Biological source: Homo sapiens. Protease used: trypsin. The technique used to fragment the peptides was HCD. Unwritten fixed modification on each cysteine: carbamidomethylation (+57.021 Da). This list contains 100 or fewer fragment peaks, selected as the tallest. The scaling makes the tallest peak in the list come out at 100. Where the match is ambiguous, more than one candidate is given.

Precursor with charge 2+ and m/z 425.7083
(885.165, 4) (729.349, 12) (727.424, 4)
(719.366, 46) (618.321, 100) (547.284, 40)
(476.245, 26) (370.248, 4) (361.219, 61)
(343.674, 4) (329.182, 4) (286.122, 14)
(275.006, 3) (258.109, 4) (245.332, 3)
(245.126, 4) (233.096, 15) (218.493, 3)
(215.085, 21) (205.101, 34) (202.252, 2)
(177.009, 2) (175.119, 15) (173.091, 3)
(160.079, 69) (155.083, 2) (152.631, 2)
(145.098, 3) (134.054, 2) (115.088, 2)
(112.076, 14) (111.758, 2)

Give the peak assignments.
{"618.321": "y6", "361.219": "y3", "719.366": "y7", "547.284": "y5", "205.101": "a2", "476.245": "y4", "215.085": "b2-H2O", "233.096": "b2", "175.119": "y1", "286.122": "b3-H2O", "258.109": "internal AAD", "245.126": "y2-NH3", "173.091": "internal TA", "145.098": "internal TA-CO", "155.083": "internal TA-H2O"}

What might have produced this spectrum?
  MTAADVSR, 0.99